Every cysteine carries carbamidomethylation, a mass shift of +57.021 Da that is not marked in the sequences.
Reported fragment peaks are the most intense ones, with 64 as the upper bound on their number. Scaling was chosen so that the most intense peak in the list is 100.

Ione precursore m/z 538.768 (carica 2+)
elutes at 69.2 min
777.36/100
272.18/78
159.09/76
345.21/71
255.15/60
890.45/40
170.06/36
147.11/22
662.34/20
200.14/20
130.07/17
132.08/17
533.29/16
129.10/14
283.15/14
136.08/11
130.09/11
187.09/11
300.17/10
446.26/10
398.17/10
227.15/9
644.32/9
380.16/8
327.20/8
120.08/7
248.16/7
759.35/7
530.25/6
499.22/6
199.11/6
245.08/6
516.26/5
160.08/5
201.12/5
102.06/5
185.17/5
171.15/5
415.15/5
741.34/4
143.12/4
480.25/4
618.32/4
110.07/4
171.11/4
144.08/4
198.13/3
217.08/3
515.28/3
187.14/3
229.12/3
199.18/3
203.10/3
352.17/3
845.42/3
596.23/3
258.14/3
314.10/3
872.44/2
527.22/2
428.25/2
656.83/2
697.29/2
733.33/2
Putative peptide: WLDESTPTK - confident, 99%
Modified residues: none | Monoisotopic mass: 1075.5186 Da | Share of listed intensity explained: 64% | From protein: Ubiquitin carboxyl-terminal hydrolase 48 (USP48, Q86UV5) | Location: 497-505 | Protein's organism: Homo sapiens | Precursor neutral mass: 1075.521 Da
Peak annotations: {"imm E": 102.06, "y1-H2O": 129.10, "y1-NH3": 130.09, "y1": 147.11, "imm W": 159.09, "internal TP-CO": 171.11, "internal TP": 199.11, "internal LD-CO": 201.12, "internal ES": 217.08, "internal LD": 229.12, "internal DE": 245.08, "y2": 248.16, "y5-H2O²⁺": 258.14, "a2": 272.18, "b2": 300.17, "y3-H2O": 327.20, "y3": 345.21, "y4-H2O": 428.25, "y4": 446.26, "y5-H2O": 515.28, "precursor-NH3²⁺": 530.25, "y5": 533.29, "y6-H2O": 644.32, "y6": 662.34, "y7-H2O": 759.35, "y7": 777.36, "y8-H2O": 872.44, "y8": 890.45}

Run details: Species: Homo sapiens. Conditions of this sample: material: colorectal tissue, microdissected cells (FFPE); clinical group: adenoma. Proteins were proteolysed with trypsin. Precursors were fragmented using HCD.